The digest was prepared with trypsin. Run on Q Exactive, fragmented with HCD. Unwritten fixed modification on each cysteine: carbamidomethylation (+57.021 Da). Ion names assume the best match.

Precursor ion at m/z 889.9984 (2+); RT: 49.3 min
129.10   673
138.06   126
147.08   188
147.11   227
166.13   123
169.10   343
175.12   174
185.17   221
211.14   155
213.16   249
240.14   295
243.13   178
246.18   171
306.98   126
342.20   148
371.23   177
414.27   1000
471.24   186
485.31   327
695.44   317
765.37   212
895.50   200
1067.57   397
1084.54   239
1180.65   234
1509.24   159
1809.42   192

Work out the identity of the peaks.
129.10 is y1-18, 147.11 is y1, 169.10 is int AP, 185.17 is a2, 211.14 is int PI, 213.16 is b2, 240.14 is int APA, 243.13 is int LE, 246.18 is y2, 342.20 is b3, 414.27 is y4, 471.24 is b4, 485.31 is y5, 695.44 is y7, 1067.57 is y11, 1084.54 is b10, 1180.65 is y12

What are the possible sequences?
VLEEKLGDEAPIAPAVK
Confidence: 99%
Not ruled out: -

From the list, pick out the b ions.
b2, b3, b4 and b10.